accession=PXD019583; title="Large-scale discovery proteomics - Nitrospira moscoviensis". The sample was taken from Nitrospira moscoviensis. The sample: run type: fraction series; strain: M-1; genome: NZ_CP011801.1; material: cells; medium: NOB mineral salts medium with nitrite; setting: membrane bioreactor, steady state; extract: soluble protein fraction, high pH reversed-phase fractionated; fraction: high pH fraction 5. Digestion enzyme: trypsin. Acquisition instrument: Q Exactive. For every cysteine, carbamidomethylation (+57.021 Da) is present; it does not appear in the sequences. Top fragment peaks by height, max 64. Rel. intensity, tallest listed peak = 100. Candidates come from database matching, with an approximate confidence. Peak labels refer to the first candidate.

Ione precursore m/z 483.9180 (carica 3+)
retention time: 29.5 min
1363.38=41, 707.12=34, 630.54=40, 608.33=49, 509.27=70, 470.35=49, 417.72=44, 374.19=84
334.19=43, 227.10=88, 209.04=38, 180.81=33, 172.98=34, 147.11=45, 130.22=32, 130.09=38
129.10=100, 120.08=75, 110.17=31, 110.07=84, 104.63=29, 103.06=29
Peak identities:
y1-H2O+ 129.10
EP internal 227.10
b3+ 374.19
immonium H 110.07
immonium F 120.08
y5+ 509.27
y6+ 608.33
y1+ 147.11
y8++ 417.72
y1-NH3+ 130.09
Possible sequences:
1. VHHLEPEVGGTFK - fairly high, 90%
Chemical formula: C66H100N18O19
Calculated mass: 1448.7412 Da
Error: -6.2 ppm
Matched intensity: 61%
Organism: Nitrospira moscoviensis
Stretches of unproven order: V1-H3, L4-E5, P6-E7, G9-F12